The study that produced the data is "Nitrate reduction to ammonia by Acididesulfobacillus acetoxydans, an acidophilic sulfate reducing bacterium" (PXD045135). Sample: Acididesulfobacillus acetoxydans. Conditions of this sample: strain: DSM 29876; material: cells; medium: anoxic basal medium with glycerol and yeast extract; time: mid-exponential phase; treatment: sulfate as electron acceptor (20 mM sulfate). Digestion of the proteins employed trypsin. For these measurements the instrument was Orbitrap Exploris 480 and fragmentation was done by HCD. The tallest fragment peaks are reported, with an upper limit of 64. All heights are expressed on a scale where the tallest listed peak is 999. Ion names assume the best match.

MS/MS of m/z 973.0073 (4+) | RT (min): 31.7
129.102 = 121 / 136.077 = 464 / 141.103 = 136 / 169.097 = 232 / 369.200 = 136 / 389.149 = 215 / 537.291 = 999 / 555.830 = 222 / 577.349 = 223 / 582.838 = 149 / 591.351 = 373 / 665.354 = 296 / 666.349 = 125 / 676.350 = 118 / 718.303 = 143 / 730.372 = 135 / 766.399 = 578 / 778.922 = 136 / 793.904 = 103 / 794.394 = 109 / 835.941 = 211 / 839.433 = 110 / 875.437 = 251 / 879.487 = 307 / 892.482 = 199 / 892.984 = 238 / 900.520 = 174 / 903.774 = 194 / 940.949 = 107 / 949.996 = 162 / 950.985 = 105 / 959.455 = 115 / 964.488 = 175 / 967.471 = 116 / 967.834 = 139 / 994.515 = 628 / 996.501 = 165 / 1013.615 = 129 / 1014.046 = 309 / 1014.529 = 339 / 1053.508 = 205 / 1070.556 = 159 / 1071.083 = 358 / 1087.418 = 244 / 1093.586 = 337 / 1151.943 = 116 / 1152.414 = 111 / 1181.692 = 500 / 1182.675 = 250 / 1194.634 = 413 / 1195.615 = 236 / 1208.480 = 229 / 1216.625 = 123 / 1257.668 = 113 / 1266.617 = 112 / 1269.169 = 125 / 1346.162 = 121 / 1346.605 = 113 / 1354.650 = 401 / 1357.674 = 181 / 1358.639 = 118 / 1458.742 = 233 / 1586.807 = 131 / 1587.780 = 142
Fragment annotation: 369.20 is y3, 537.29 is y5, 665.35 is y6, 766.40 is y7, 879.49 is y8, 994.52 is y9, 1093.59 is y10, 1194.63 is y11, 1357.67 is y12, 1458.74 is y13, 1586.81 is y15, 793.90 is y15 2+, 875.44 is y16 2+, 1053.51 is y19 2+, 1354.65 is y24 2+, 169.10 is b2, 1181.69 is b11, 591.35 is b11 2+, 778.92 is b14 2+, 835.94 is b15 2+, 892.48 is b16 2+, 950.00 is b17 2+, 1014.05 is b18 2+, 676.35 is b18 3+, 1070.56 is b19 2+, 1346.16 is y24-NH3 2+, 582.84 is b11-NH3 2+, 1257.67 is b23-H2O 2+, 141.10 is a2, 718.30 is int PDYNLD, 136.08 is imm Y, 892.98 is b16 2+ 13C
Likeliest peptide: APITKDKTLNVPDYNLDQLYGATYTVDLTQPAGHR (0.99)
Mods: none; Molecular formula: C173H270N46O56; Explained intensity: 63%; Bond coverage: 19 of 34; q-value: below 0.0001; Source protein: Bacterial capsule synthesis protein PGA_cap YfkN (DEACI_0585, A0A8S0WNU7); Position in protein: 953-987; Taxon: Acididesulfobacillus acetoxydans; Measured neutral mass: 3888.000 Da